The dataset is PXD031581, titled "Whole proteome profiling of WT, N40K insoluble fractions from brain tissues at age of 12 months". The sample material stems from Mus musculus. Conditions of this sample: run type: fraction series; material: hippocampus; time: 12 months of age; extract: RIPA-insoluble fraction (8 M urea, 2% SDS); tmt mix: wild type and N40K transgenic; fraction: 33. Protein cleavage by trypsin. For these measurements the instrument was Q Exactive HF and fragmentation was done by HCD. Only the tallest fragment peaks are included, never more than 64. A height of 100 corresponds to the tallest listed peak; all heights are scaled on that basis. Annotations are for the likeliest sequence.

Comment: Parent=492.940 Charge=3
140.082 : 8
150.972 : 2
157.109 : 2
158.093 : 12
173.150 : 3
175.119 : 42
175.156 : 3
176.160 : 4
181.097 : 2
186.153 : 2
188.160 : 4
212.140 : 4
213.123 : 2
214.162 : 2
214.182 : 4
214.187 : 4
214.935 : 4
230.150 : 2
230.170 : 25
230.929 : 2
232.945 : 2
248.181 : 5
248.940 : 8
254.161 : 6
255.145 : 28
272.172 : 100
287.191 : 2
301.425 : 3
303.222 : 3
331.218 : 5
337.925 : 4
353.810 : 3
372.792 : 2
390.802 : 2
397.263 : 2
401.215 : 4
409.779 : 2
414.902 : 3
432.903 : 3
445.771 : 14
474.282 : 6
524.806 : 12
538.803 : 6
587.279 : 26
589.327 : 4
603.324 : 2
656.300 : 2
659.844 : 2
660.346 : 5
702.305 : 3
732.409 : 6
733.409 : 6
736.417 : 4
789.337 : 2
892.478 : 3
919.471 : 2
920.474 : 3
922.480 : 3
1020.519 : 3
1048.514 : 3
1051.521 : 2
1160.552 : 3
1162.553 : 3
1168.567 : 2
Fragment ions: 175.12 -> y1 +R | 272.17 -> y2 +P | 401.22 -> y3 +E | 587.28 -> y5 +GE | 702.31 -> y6 +N(+0.98) | 789.34 -> y7 +S | 331.22 -> b1 +(+229.16)-T | 445.77 -> b4^2 +K(+229.16)SN(+0.98) | 474.28 -> b5^2 +G | 538.80 -> b6^2 +E | 603.32 -> b7^2 +E | 157.11 -> y1-18 | 158.09 -> y1-17 | 254.16 -> y2-18 | 255.15 -> y2-17 | 303.22 -> a1 | 230.17 -> cleaved tag
Candidate: (+229.16)-TK(+229.16)SN(+0.98)GEEPR
Probability correct: 0.99
Close rivals: none
PTMs: a TMT 6/10/11-plex tag on the N-terminus, a TMT 6/10/11-plex tag on K2 and deamidation on N4
Share of listed intensity explained: 64%
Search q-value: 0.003
From protein: Excitatory amino acid transporter 1 (Slc1a3, P56564)
Location: 2-10
Species: Mus musculus
Observed mass: 1475.798 Da
Residues whose order the peaks leave open: none